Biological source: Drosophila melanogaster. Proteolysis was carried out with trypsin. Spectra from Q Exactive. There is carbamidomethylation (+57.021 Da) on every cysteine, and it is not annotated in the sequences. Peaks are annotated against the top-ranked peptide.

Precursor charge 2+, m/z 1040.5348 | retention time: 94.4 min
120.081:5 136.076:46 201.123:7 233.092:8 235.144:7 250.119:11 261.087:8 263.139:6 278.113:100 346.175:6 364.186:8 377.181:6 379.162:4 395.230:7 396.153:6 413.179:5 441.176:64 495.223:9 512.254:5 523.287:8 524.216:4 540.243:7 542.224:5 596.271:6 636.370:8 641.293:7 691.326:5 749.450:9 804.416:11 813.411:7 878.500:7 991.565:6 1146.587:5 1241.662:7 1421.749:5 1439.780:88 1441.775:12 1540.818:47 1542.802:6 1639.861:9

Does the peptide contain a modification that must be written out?
The answer is no.

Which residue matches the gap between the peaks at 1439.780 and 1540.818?
The difference is 101.038, which corresponds to threonine (T), residue mass 101.048.

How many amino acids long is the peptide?
It contains 17 residues.

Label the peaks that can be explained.
y3 (395.230), y4 (523.287), y5 (636.370), y6 (749.450), y7 (878.500), y8 (991.565), y10 (1241.662), y12 (1439.780), y13 (1540.818), b2 (278.113), b3 (441.176), b4 (540.243), b5 (641.293), y12-H2O (1421.749), b2-NH3 (261.087), a2 (250.119), a3 (413.179), int(VT) (201.123), int(YV-CO) (235.144), int(YV) (263.139), int(YVT-H2O) (346.175), int(YVT) (364.186), int(NYV) (377.181), int(PTSYLE) (691.326), imm. F (120.081), imm. Y (136.076)

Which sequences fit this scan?
YNYVTPTSYLELIQTFK
Confidence in the match: confident, 99%

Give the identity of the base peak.
m/z 278.113, ion b2, the first 2 residues (YN), charge 1+.

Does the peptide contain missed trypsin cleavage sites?
Count: 0.

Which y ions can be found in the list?
y3, y4, y5, y6, y7, y8, y10, y12 and y13.